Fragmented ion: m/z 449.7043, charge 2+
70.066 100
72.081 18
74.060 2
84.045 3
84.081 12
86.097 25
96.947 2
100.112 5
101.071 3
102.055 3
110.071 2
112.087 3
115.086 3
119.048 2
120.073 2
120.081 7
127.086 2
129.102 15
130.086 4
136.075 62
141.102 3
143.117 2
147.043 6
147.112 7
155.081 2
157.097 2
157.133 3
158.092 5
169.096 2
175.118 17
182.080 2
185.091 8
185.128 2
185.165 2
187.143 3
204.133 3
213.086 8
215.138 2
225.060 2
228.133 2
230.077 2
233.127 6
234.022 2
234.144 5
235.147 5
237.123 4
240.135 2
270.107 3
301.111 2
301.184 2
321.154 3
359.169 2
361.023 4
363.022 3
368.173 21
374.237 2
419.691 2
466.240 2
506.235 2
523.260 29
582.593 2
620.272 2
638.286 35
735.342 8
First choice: YPDGGAYR
Posterior probability: 99%
Chemical formula: C40H55N11O13 | Monoisotopic mass: 897.3981 Da | Precursor error: -4.5 ppm | Matched intensity: 63% | Cleavages seen: 5 of 7 | Protein match: Histidinol-phosphate aminotransferase (hisC, A0A0K2G736) | Position in protein: 63-70 | Species: Nitrospira moscoviensis | Observed mass: 897.394 Da
Annotated peaks:
P immonium: 70.066
Y immonium: 136.075
y(6): 638.286
y(5): 523.260
y(7)++: 368.173
y(1): 175.118
internal PD: 213.086
internal PD-CO: 185.091
y(7): 735.342
a(2): 233.127
y(1)-NH3: 158.092
y(2)-NH3: 321.154
R-NH3 immonium: 112.087
internal PDG: 270.107
internal DGGA: 301.111
y(4): 466.240
y(6)-H2O: 620.272
internal DGG: 230.077
y(7)-H2O++: 359.169
y(5)-NH3: 506.235

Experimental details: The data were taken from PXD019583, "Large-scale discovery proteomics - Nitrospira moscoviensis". This one is from Nitrospira moscoviensis. Experimental condition: run type: fraction series; strain: M-1; genome: NZ_CP011801.1; material: cells; medium: NOB mineral salts medium with nitrite; setting: membrane bioreactor, steady state; extract: soluble protein fraction, high pH reversed-phase fractionated; fraction: high pH fraction 2. Digestion: trypsin. Acquired on Q Exactive.